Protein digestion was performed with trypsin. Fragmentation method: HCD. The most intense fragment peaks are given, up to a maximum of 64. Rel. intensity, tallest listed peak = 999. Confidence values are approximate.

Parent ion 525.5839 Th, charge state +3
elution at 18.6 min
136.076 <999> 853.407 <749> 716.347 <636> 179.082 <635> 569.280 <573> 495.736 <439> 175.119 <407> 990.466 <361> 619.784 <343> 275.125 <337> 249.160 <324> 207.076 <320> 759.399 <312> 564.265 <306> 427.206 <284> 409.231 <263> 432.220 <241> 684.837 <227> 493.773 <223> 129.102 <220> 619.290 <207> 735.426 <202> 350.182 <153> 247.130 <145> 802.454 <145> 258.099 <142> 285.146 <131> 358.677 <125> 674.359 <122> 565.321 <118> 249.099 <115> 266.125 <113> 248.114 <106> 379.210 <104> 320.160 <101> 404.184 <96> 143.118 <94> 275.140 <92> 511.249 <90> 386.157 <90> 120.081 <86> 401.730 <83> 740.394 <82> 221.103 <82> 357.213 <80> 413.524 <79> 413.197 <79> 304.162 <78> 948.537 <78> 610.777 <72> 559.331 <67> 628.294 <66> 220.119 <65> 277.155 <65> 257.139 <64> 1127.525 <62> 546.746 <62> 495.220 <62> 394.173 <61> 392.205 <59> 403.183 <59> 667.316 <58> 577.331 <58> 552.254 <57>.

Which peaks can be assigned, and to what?
175.119 -> y1+, 304.162 -> y2+, 432.220 -> y3+, 569.280 -> y4+, 285.146 -> y4++, 716.347 -> y5+, 358.677 -> y5++, 853.407 -> y6+, 427.206 -> y6++, 990.466 -> y7+, 495.736 -> y7++, 1127.525 -> y8+, 564.265 -> y8++, 628.294 -> y9++, 684.837 -> y10++, 207.076 -> b1+, 320.160 -> b2+, 552.254 -> y4-NH3+, 619.290 -> y9-H2O++, 619.784 -> y9-NH3++, 495.220 -> b7-NH3++, 179.082 -> a1+, 247.130 -> internal HH-CO, 266.125 -> internal QH, 275.125 -> internal HH, 379.210 -> internal LQH, 403.183 -> internal QHH, 413.197 -> internal FHQ, 120.081 -> imm F, 136.076 -> imm Y

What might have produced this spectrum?
* (+43.01)-YLQHHHFHQER, high, 99%

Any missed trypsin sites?
It has none.